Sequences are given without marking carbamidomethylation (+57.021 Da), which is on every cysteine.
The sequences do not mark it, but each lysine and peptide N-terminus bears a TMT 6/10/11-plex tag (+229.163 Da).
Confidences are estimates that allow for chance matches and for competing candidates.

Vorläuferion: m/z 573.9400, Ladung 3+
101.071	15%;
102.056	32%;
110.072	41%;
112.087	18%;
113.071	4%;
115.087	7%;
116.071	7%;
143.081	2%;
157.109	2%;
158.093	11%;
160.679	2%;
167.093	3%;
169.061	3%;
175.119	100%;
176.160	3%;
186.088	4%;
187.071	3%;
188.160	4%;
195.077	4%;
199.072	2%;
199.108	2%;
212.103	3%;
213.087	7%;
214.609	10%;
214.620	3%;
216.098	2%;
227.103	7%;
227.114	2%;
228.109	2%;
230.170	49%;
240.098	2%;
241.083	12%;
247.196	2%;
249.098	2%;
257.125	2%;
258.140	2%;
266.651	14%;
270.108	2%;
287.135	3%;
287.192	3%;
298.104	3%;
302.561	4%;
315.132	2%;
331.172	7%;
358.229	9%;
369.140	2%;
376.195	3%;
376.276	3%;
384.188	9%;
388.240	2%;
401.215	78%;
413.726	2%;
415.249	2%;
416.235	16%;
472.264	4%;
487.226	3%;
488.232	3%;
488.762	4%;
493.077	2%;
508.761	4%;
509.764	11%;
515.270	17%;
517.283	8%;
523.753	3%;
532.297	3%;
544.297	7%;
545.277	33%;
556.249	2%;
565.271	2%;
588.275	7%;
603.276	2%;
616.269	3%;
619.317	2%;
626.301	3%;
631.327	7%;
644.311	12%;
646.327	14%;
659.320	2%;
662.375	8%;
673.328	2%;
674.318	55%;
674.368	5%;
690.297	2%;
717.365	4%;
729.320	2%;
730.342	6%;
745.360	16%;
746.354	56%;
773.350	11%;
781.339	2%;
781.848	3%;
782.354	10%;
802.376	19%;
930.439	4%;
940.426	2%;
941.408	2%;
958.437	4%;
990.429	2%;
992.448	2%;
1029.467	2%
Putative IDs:
  GEEEAGQEEGGSRR: 90%
Error: -2.4 ppm | Share of listed intensity explained: 53% | Backbone bonds with an ion: 10 of 13 | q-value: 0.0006 | From protein: E3 ubiquitin-protein ligase HUWE1 (Huwe1, Q7TMY8) | Species: Mus musculus | Precursor neutral mass: 1718.798 Da | Stretches of unproven order: G10-R13
Explained peaks: 101.071 (Imm-Q), 102.056 (Imm-E), 112.087 (Imm-R-17), 157.109 (y1-18), 158.093 (y1-17), 175.119 (y1), 230.170 (intact tag), 257.125 (internal AGQ), 258.140 (y5-17(2+)), 266.651 (y5(2+)), 287.192 (b1), 315.132 (internal GQE), 331.172 (y6(2+)), 388.240 (a2), 416.235 (b2), 488.232 (y9(2+)), 515.270 (y5-17), 517.283 (a3), 523.753 (y10(2+)), 532.297 (y5), 545.277 (b3), 588.275 (y11(2+)), 644.311 (y6-17), 646.327 (a4), 674.318 (b4), 717.365 (a5), 745.360 (b5), 773.350 (b13(2+)), 802.376 (b6), 930.439 (b7), 958.437 (y9-17), 1029.467 (y10-17)
Likely also present: QGESDPER (2+), giving 401.215 (y3), 415.249 (b2), 603.276 (y5), 631.327 (b4), 746.354 (b5)

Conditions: The analysed material came from Mus musculus. Conditions of this sample: material: skeletal muscle. Protease used: trypsin. The spectra were recorded on Q Exactive HF.